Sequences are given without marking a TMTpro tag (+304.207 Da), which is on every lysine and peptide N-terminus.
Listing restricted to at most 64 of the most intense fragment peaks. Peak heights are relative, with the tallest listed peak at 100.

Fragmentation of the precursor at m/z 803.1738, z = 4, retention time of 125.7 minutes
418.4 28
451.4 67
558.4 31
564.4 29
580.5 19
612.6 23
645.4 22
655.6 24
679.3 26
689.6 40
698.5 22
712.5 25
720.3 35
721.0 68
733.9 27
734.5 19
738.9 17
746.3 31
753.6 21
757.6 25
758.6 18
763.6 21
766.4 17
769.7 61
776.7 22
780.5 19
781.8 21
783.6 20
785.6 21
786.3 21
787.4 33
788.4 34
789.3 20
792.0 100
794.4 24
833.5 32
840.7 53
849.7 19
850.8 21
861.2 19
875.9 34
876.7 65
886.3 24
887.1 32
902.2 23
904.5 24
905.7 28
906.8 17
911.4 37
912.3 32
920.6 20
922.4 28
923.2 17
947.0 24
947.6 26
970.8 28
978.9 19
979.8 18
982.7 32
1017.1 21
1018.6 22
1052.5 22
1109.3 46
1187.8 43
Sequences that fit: {"HLLPTSGAAATAAAAAAAAAAVTAASTSYYGR": 0.90}
Chemical formula: C134[13C]7H226N38[15N]2O45; Calculated mass: 3208.6801 Da; Share of listed intensity explained: 23%; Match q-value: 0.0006; Source protein: RNA-binding protein 4 (RBM4, Q9BWF3); Residues: 275-306; Measured neutral mass: 3208.666 Da; Stretches of unproven order: H1-A10, T11-A12, A21-A24, Y29-R32
Peak identities:
769.7	b_14 2+
840.7	b_16 2+
911.4	b_18 2+
875.9	b_17 2+
833.5	y_7
982.7	b_20 2+
558.4	y_4
746.3	y_6
904.5	y_8
947.0	b_19 2+
612.6	b_10 2+
645.4	y_5
698.5	b_12 2+

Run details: Taxonomy: Homo sapiens. Conditions of this sample: strain: HEK293T; material: cultured cells; extract: AHA-labelled newly synthesized proteins, streptavidin enrichment. Digestion of the proteins employed trypsin. Instrument and fragmentation method: Orbitrap Fusion Lumos, CID. MS2 resolution: low (0.5 m/z tolerance).